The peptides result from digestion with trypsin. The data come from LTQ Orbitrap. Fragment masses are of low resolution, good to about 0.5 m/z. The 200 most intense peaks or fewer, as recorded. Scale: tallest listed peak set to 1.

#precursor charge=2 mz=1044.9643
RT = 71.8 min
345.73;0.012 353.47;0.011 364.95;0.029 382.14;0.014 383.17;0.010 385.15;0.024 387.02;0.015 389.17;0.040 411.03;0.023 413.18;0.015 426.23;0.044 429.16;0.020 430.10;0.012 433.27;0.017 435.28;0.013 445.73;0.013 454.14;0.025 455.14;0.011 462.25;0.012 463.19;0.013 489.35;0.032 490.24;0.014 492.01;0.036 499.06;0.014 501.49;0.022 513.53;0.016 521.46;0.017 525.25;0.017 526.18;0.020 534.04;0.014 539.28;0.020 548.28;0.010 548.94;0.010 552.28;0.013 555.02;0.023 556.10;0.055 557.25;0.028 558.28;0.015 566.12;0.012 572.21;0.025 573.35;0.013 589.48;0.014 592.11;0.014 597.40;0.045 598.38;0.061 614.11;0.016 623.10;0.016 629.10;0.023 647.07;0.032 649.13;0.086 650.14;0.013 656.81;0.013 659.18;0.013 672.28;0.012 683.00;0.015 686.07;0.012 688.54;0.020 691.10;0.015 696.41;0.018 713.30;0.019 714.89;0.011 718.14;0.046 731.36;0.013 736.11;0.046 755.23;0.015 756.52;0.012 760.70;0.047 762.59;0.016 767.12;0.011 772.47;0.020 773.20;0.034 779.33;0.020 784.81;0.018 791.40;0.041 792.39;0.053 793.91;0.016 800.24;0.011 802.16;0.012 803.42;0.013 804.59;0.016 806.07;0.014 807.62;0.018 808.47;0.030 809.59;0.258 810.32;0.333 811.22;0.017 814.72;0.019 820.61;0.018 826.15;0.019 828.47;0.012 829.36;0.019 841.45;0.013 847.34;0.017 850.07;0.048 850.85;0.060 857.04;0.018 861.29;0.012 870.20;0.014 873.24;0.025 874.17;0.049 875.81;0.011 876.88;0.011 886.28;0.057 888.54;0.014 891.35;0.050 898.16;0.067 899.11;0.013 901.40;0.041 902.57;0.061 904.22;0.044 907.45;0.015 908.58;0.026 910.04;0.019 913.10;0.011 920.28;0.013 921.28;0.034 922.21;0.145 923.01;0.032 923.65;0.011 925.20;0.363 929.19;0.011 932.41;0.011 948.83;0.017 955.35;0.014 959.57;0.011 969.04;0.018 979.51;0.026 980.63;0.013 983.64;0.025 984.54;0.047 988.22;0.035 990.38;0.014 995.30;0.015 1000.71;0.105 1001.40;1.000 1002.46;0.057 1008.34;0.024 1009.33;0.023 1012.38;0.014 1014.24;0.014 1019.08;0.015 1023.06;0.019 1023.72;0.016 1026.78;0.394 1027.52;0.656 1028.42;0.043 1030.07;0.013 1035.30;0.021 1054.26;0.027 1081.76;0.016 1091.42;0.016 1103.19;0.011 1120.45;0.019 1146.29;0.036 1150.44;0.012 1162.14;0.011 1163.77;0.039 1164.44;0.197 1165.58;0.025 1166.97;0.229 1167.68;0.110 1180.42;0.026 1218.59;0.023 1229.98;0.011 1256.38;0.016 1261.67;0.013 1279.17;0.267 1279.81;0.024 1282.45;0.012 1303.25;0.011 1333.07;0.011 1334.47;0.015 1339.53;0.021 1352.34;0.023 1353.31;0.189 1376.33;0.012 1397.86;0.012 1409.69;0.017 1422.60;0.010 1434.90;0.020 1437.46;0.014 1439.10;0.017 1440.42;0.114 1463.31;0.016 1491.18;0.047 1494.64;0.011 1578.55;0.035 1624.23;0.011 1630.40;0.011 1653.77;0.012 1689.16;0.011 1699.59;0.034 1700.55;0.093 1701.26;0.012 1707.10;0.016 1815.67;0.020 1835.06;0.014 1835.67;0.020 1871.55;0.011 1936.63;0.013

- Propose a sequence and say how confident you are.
  IC(cam)DPYSWLEDPDSEQTK(+6), 99%

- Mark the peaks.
  810.32 = y7 | 925.20 = y8 | 1054.26 = y9 | 1167.68 = y10 | 1353.31 = y11 | 1440.42 = y12 | 1700.55 = y14 | 850.85 = y14^2 | 988.22 = y16^2 | 389.17 = b3 | 649.13 = b5 | 736.11 = b6 | 922.21 = b7 | 1035.30 = b8 | 1164.44 = b9 | 1279.17 = b10 | 1578.55 = b13 | 1835.67 = b15 | 718.14 = b6-H2O | 904.22 = b7-H2O | 1146.29 = b9-H2O | 650.14 = b5 M+1 | 811.22 = y7 M+1 | 1165.58 = b9 M+1

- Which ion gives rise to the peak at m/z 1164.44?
  m/z 1164.44 corresponds to b9, i.e. the first 9 residues (ICDPYSWLE), charge 1+.

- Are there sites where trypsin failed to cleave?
  No missed sites.

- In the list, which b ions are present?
  b3, b5, b6, b7, b8, b9, b10, b13 and b15.

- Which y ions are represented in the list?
  y7, y8, y9, y10, y11, y12, y14 and y16.